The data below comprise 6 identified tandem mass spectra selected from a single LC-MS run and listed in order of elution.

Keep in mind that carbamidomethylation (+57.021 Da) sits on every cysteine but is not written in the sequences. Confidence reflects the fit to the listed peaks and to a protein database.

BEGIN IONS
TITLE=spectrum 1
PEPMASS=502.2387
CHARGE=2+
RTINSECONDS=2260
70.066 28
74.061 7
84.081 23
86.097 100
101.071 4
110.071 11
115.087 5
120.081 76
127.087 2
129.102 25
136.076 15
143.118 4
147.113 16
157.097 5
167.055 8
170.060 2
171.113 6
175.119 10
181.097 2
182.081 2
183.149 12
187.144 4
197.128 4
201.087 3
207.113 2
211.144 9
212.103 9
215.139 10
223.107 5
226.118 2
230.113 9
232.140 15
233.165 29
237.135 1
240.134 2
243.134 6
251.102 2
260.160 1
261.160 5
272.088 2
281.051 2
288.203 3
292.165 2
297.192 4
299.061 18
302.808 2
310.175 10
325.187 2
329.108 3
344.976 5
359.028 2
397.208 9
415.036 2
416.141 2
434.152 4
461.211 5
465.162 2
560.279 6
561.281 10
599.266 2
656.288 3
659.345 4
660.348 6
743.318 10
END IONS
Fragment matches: 147.113 [y(1)+]; 310.175 [y(2)+]; 397.208 [y(3)+]; 599.266 [y(5)+]; 656.288 [y(6)+]; 743.318 [y(7)+]; 261.160 [b(2)+]; 129.102 [y(1)-H2O+]; 292.165 [y(2)-H2O+]; 233.165 [a(2)+]; 223.107 [internal SY-CO]; 251.102 [internal SY]; 84.081 [imm K-NH3]; 86.097 [imm L/I]; 120.081 [imm F]; 136.076 [imm Y]
Leading candidate: LFSGSDSYK - 0.99
Elemental formula: C45H66N10O16 | Share of listed intensity explained: 55% | From protein: Alpha-soluble NSF attachment protein (SEC17, P32602) | Protein positions: 24-32 | Taxon: Saccharomyces cerevisiae | Measured neutral mass: 1002.463 Da

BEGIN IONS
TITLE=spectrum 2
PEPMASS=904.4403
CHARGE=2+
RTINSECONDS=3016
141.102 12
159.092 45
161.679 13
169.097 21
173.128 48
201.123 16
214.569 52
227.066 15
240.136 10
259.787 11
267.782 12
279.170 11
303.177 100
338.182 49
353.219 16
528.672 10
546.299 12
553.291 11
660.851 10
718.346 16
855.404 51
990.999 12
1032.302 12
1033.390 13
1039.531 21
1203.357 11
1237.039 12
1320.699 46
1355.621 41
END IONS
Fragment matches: 303.177 [y(2)+]; 546.299 [y(4)+]; 718.346 [y(6)+]; 855.404 [y(7)+]; 1039.531 [y(9)+]; 1320.699 [y(12)+]; 660.851 [y(12)++]; 227.066 [b(2)-H2O+]; 141.102 [internal PA-CO]; 169.097 [internal PA]; 353.219 [internal PALA]; 159.092 [imm W]
Leading candidate: EDGWPALAIHGDKDQR - 0.90
Elemental formula: C78H118N24O26 | Share of listed intensity explained: 51% | From protein: ATP-dependent RNA helicase DBP2 (DBP2, P24783) | Protein positions: 382-397 | Taxon: Saccharomyces cerevisiae | Measured neutral mass: 1806.866 Da

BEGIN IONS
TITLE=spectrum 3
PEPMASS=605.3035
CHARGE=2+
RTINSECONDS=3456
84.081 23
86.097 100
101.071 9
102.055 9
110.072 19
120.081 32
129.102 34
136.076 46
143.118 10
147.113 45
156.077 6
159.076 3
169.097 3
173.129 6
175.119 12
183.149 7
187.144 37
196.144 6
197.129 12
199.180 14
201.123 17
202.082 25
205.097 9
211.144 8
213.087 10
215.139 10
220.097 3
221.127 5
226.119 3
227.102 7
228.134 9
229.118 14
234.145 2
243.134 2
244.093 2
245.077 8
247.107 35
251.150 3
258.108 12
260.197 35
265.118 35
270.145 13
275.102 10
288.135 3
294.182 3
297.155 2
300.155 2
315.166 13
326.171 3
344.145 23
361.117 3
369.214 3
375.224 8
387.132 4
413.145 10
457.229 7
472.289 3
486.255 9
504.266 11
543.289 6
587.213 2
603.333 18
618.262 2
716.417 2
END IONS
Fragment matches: 147.113 [y(1)+]; 260.197 [y(2)+]; 375.224 [y(3)+]; 504.266 [y(4)+]; 603.333 [y(5)+]; 716.417 [y(6)+]; 129.102 [y(1)-H2O+]; 486.255 [y(4)-H2O+]; 275.102 [b(2)-H2O+]; 102.055 [a(1)+]; 265.118 [a(2)+]; 297.155 [internal SNI-H2O]; 315.166 [internal SNI]; 344.145 [internal VED]; 457.229 [internal IVED]; 84.081 [imm K-NH3]; 86.097 [imm L/I]; 136.076 [imm Y]
Leading candidate: EYSNIVEDIK - 0.99
Elemental formula: C53H84N12O20 | Share of listed intensity explained: 51% | From protein: Iron-sulfur cluster biogenesis chaperone, mitochondrial (SSQ1, Q05931) | Protein positions: 598-607 | Taxon: Saccharomyces cerevisiae | Measured neutral mass: 1208.592 Da

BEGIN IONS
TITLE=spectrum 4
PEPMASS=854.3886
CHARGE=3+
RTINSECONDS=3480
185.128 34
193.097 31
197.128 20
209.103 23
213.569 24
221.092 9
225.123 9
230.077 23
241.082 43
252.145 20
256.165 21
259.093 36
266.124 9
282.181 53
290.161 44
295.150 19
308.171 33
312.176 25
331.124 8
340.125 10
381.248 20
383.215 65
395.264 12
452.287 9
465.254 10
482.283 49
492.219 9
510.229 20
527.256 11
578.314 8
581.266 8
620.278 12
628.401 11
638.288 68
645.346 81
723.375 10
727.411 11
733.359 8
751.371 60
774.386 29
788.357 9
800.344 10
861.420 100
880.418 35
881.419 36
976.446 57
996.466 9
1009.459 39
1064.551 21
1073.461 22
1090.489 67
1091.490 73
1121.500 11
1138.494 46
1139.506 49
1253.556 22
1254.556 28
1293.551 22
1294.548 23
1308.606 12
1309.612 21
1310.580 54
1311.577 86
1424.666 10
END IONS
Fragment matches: 312.176 [y(2)+]; 383.215 [y(3)+]; 482.283 [y(4)+]; 645.346 [y(5)+]; 774.386 [y(6)+]; 861.420 [y(7)+]; 976.446 [y(8)+]; 1090.489 [y(9)+]; 1253.556 [y(10)+]; 1310.580 [y(11)+]; 308.171 [b(3)+]; 510.229 [b(5)+]; 638.288 [b(6)+]; 751.371 [b(7)+]; 880.418 [b(8)+]; 1009.459 [b(9)+]; 1138.494 [b(10)+]; 1308.606 [b(12)+]; 295.150 [y(2)-NH3+]; 465.254 [y(4)-NH3+]; 1073.461 [y(9)-NH3+]; 1293.551 [y(11)-NH3+]; 290.161 [b(3)-H2O+]; 492.219 [b(5)-H2O+]; 620.278 [b(6)-H2O+]; 733.359 [b(7)-H2O+]; 723.375 [a(7)+]; 193.097 [internal GY-CO]; 209.103 [internal AH]; 221.092 [internal GY]; 230.077 [internal ND]; 241.082 [internal EE-H2O]; 259.093 [internal EE]; 331.124 [internal SDQ]; 340.125 [internal HSD]; 881.419 [b(8)+ M+1]; 1091.490 [y(9)+ M+1]; 1139.506 [b(10)+ M+1]; 1254.556 [y(10)+ M+1]; 1294.548 [y(11)-NH3+ M+1]
Leading candidate: GLHSDQIEEELGYNDSEYVAHR - 0.99
Elemental formula: C109H161N31O41 | Share of listed intensity explained: 76% | From protein: Glutamate 5-kinase (PRO1, P32264) | Protein positions: 399-420 | Taxon: Saccharomyces cerevisiae | Measured neutral mass: 2560.144 Da

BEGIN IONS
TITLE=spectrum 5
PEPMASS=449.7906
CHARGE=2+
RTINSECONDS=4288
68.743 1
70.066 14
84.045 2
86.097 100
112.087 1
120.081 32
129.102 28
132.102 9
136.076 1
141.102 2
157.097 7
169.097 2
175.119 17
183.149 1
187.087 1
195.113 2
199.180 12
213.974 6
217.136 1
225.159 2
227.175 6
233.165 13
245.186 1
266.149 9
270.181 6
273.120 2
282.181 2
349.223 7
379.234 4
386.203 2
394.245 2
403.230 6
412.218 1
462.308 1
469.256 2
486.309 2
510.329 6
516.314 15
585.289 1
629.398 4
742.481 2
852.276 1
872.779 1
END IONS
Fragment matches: 175.119 [y(1)+]; 403.230 [y(3)+]; 516.314 [y(4)+]; 629.398 [y(5)+]; 742.481 [y(6)+]; 157.097 [b(2)+]; 270.181 [b(3)+]; 273.120 [y(2)-NH3+]; 386.203 [y(3)-NH3+]; 129.102 [a(2)+]; 199.180 [internal LI-CO]; 227.175 [internal LI]; 86.097 [imm L/I]; 112.087 [imm R-NH3]
Leading candidate: GVLIILDR - 0.99
Elemental formula: C41H75N11O11 | Share of listed intensity explained: 61% | From protein: Protein SLY1 (SLY1, P22213) | Protein positions: 259-266 | Taxon: Saccharomyces cerevisiae | Measured neutral mass: 897.567 Da

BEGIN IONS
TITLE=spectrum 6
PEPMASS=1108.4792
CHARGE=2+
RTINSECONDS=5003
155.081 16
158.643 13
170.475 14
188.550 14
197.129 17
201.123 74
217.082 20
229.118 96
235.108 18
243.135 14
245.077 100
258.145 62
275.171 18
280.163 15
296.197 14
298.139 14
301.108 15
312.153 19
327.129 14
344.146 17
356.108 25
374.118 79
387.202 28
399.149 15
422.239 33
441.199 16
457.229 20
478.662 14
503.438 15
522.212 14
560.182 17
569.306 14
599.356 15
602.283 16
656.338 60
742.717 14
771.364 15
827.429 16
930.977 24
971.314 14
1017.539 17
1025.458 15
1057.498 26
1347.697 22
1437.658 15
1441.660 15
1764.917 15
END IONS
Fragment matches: 275.171 [y(2)+]; 422.239 [y(3)+]; 569.306 [y(4)+]; 656.338 [y(5)+]; 771.364 [y(6)+]; 1057.498 [y(10)+]; 229.118 [b(2)+]; 457.229 [b(4)+]; 258.145 [y(2)-NH3+]; 201.123 [a(2)+]; 344.146 [internal DID]; 356.108 [internal DEE-H2O]; 374.118 [internal DEE]
Leading candidate: LDIDEEADEEAGSADSFFQK - 0.90
Elemental formula: C94H138N22O40 | Share of listed intensity explained: 46% | From protein: Protein SGT1 (SGT1, Q08446) | Protein positions: 326-345 | Taxon: Saccharomyces cerevisiae | Measured neutral mass: 2214.944 Da

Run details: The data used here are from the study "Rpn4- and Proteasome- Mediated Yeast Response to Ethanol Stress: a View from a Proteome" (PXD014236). Sample: Saccharomyces cerevisiae. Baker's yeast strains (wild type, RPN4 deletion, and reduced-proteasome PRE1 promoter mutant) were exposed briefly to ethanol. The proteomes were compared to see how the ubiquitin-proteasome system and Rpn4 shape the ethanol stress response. The sample: medium: YPD. The proteins had been digested by trypsin. Acquisition instrument: Q Exactive HF.